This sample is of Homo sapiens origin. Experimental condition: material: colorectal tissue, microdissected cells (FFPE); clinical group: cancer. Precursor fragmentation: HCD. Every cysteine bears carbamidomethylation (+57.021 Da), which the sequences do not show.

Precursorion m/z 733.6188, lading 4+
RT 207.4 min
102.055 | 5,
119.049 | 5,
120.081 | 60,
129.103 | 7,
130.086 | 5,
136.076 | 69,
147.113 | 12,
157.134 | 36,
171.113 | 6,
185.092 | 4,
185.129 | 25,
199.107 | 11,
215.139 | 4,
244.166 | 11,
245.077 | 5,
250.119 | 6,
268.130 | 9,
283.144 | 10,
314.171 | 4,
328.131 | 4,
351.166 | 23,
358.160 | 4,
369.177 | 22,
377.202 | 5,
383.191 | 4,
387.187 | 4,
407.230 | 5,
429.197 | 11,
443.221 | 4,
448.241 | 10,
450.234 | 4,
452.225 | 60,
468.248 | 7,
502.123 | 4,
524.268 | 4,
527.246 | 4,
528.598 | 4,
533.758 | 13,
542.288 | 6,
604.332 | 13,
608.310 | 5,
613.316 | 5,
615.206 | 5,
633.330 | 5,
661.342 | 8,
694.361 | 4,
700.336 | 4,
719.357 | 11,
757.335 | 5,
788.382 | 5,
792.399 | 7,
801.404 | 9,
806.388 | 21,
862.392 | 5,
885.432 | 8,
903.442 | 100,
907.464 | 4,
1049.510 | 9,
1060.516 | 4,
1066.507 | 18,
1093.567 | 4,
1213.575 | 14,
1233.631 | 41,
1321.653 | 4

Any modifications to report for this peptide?
No, nothing to report.

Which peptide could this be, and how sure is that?
ALEDLAMFRSVPTSTVFYPSDGVATEK
ID confidence: confident
Next best: -

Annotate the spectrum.
102.06 imm. E, 120.08 imm. F, 129.10 y1-H2O, 130.09 y1-NH3, 136.08 imm. Y, 147.11 y1, 157.13 a2, 171.11 int(VA), 185.09 int(PS), 185.13 b2, 199.11 int(PT), 245.08 int(ED), 314.17 b3, 358.16 int(LED), 377.20 y3, 387.19 int(PTST), 429.20 b4, 443.22 y9-H2O 2+, 448.24 y4, 452.23 y9 2+, 524.27 b9 2+, 527.25 int(PSDGVA), 533.76 y10 2+, 604.33 y6, 608.31 b11-H2O 2+, 613.32 b6, 719.36 y7, 788.38 y8-H2O, 801.40 b15-H2O 2+, 806.39 y8, 885.43 y9-H2O, 903.44 y9, 1066.51 y10, 1213.58 y11, 1233.63 b11

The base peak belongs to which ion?
Ion y9 is the peak at m/z 903.442: the last 9 residues (PSDGVATEK), charge 1+.

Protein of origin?
Transketolase (TKT, P29401), residues 430 to 456.

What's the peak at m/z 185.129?
Identity of m/z 185.129: b2 - the first 2 residues (AL), charge 1+.

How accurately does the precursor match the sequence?
The m/z should be 733.6166 in theory, so the error is +3.0 ppm.